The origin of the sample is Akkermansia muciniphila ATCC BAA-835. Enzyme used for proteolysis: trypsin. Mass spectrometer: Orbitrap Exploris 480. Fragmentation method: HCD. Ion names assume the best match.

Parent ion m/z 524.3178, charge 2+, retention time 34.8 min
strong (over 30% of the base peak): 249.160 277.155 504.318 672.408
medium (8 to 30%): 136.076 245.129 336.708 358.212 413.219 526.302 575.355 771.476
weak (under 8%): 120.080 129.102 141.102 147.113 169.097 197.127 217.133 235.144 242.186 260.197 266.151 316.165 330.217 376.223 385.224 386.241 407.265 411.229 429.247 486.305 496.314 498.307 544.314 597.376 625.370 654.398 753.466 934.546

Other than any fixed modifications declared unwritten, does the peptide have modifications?
The answer is no.

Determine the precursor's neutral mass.
1046.621 Da. Working: subtract the proton mass 1.00728 from the m/z, then multiply by 2.

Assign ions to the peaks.
147.113 → y1 +K
260.197 → y2 +L
407.265 → y3 +F
504.318 → y4 +P
575.355 → y5 +A
672.408 → y6 +P
336.708 → y6++
771.476 → y7 +V
386.241 → y7++
934.546 → y8 +Y
277.155 → b2 +LY
376.223 → b3 +V
544.314 → b5 +PA
129.102 → y1-H2O
242.186 → y2-H2O
486.305 → y4-H2O
358.212 → b3-H2O
526.302 → b5-H2O
249.160 → a2
141.102 → internal PA-CO
169.097 → internal PA
197.127 → internal VP
217.133 → internal PF-CO
245.129 → internal PF
266.151 → internal PAP
316.165 → internal APF
413.219 → internal PAPF
429.247 → internal APFL
120.080 → F immonium
136.076 → Y immonium

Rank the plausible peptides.
LYVPAPFLK
Chance of being right: 99%

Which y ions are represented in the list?
y1, y2, y3, y4, y5, y6, y7 and y8.

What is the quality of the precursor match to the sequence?
By calculation the m/z is 524.3155, which means an error of +4.4 ppm.

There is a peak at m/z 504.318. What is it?
Identity of m/z 504.318: y4 - the last 4 residues (PFLK), charge 1+.